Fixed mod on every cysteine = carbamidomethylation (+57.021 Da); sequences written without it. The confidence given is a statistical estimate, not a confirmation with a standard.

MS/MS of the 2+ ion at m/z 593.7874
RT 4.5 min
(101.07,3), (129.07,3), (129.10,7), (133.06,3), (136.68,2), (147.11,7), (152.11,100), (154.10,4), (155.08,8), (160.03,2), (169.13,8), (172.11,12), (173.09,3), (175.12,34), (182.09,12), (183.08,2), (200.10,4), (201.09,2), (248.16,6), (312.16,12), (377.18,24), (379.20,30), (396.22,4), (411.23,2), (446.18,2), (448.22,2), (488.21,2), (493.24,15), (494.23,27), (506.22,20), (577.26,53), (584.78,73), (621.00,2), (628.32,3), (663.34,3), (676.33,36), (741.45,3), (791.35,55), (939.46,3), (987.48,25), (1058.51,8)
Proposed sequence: QAK[+68.0262]DVAESDR
Reliability: firm, 99%
Alternative assignments: none close
Mods: crotonylation on K3
Elemental formula: C48H79N15O20
Monoisotopic mass: 1185.5626 Da
Share of listed intensity explained: 74%
Bonds covered: 8 of 9
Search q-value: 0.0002
Source protein: Aconitate hydratase B (acnB, P36683)
Protein's organism: Escherichia coli
Assigned peaks:
  101.07 a1
  172.11 a2
  173.09 int(AE-CO)
  175.12 y1
  182.09 b2-H2O
  183.08 b2-NH3
  200.10 b2
  201.09 int(AE)
  312.16 int(K[+68.0262]D)
  377.18 y3
  379.20 b3-NH3
  396.22 b3
  411.23 int(K[+68.0262]DV)
  488.21 y4-H2O
  493.24 b4-H2O
  494.23 b4-NH3
  506.22 y4
  577.26 y5
  584.78 precursor-H2O++
  663.34 b6-H2O
  676.33 y6
  791.35 y7
  987.48 y8
  1058.51 y9

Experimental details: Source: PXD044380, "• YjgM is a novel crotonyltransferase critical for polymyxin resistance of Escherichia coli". The sample comes from Escherichia coli. Experimental condition: material: whole-cell protein; genotype: wild type; extract: crotonyl-lysine peptide enrichment. The protease used was trypsin. MS2 spectra: HCD, acquired on Q Exactive.